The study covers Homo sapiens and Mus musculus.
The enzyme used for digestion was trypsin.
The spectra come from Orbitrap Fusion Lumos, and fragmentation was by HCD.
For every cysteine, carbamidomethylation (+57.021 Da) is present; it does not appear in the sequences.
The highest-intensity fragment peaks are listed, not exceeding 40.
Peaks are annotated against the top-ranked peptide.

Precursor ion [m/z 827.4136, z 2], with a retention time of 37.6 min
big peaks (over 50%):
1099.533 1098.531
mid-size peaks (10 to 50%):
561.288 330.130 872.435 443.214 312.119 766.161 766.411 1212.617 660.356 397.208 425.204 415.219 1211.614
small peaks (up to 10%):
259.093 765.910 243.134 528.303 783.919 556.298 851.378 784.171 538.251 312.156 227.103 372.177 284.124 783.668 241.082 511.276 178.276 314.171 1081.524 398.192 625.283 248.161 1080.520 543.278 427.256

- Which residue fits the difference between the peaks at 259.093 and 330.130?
  The observed gap, 71.037, agrees with the residue mass of alanine (A), 71.037.

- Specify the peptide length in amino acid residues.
  Length: 15 residues.

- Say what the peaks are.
  y2 +TK (248.161), y5 +PTD (561.288), y6 +V (660.356), y8 +PD (872.435), y10 +PE (1098.531), y11 +L (1211.614), b2 +EE (259.093), b3 +A (330.130), b4 +L (443.214), b5 +L (556.298), y5-H2O (543.278), y10-H2O (1080.520), b2-H2O (241.082), b3-H2O (312.119), b4-H2O (425.204), a4 (415.219), a5 (528.303), int. PE (227.103), int. PDV (312.156), int. EAL (314.171), int. EALL (427.256), int. PEPDV (538.251), int. PDVPTD (625.283), y10-H2O isotope (1081.524), y10 isotope (1099.533), y11 isotope (1212.617)

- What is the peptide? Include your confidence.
  EEALLPEPDVPTDTK [99%]

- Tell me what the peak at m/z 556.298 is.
  m/z 556.298 is b5: the first 5 residues (EEALL), charge 1+.

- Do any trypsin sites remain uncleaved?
  Missed sites: 0.

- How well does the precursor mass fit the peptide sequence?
  m/z calculated: 827.4145. Resulting error: -1.1 ppm.

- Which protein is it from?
  Transcription regulator protein BACH2 (BACH2, Q9BYV9, Homo sapiens), residues 203 to 217.